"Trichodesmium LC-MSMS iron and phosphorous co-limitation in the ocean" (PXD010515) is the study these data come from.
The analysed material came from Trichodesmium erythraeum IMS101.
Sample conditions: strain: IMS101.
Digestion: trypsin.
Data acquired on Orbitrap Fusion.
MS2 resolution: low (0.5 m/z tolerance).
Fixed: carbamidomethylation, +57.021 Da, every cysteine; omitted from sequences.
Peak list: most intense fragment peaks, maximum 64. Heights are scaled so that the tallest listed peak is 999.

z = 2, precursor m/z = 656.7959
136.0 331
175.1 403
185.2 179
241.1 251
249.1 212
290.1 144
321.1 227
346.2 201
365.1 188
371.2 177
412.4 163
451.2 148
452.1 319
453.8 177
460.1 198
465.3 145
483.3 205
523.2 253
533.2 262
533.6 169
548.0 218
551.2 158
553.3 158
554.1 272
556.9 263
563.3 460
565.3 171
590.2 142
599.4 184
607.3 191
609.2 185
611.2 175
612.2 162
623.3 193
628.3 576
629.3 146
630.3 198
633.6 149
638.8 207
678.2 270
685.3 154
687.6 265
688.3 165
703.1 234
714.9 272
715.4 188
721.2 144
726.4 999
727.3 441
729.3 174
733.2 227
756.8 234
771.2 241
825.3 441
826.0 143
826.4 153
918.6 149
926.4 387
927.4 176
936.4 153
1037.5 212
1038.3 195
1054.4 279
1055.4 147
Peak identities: imm. Y = 136.0; y_1 = 175.1; b_2-18 = 241.1; y_2 = 290.1; a_4 = 460.1; y_4 = 563.3; y_5 = 726.4; y_5 isotope = 727.3; y_6 = 825.3; y_7 = 926.4; y_7 isotope = 927.4; y_8 = 1054.4; y_8 isotope = 1055.4
Assignment: EEQTVYCLDR (almost certain, 99%)
Modified residues: only the fixed ones
Monoisotopic mass: 1311.5765 Da
Mass error: +0.6 ppm
Bond coverage: 7 of 9
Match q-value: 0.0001
Protein: Transglutaminase-like (Tery_1534, Q115K9)
Residues: 173-182